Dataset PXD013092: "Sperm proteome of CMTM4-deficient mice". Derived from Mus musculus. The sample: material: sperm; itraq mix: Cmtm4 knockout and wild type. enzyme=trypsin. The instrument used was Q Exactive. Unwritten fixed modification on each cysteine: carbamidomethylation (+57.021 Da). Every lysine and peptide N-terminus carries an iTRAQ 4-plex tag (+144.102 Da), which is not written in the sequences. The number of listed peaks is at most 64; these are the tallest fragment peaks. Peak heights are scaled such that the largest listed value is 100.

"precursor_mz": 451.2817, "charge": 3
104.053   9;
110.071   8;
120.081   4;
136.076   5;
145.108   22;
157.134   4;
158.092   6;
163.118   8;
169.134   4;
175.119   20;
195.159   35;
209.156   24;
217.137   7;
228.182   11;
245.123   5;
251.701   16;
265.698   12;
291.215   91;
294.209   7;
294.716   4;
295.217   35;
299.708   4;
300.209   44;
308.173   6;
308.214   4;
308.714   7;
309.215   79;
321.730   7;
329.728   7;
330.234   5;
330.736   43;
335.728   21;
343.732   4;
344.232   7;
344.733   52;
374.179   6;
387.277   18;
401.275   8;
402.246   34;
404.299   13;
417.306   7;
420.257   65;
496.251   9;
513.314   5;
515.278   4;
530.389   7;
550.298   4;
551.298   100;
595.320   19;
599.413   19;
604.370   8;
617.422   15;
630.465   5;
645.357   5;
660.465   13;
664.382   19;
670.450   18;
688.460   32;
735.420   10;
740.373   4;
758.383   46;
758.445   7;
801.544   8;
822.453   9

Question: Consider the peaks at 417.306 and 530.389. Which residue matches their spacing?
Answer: The residue mass of leucine or isoleucine (L/I) is 113.084, which matches the gap of 113.083.

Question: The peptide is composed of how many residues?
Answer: Number of residues: 8.

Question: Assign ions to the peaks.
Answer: y1 = 291.215, y2 = 420.257, y3 = 551.298, y4 = 664.382, y5 = 735.420, y6 = 822.453, b1 = 417.306, b1^2 = 209.156, b2 = 530.389, b2^2 = 265.698, b3 = 617.422, b3^2 = 309.215, b4 = 688.460, b4^2 = 344.733, b5 = 801.544, b5^2 = 401.275, y2-18 = 402.246, b3-18 = 599.413, b3-18^2 = 300.209, b4-18 = 670.450, b4-18^2 = 335.728, a4 = 660.465, imm(M) = 104.053, cleaved tag = 145.108

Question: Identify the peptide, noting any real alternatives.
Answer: KLSAIMEK
Reliability: 99%

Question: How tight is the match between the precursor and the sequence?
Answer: Expected m/z 451.2830; deviation -2.8 ppm.

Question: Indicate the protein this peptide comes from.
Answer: Adenylate kinase isoenzyme 1 (Ak1, Q9R0Y5), residues 56 to 63.

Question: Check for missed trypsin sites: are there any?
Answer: The number of missed sites is 1: after K1.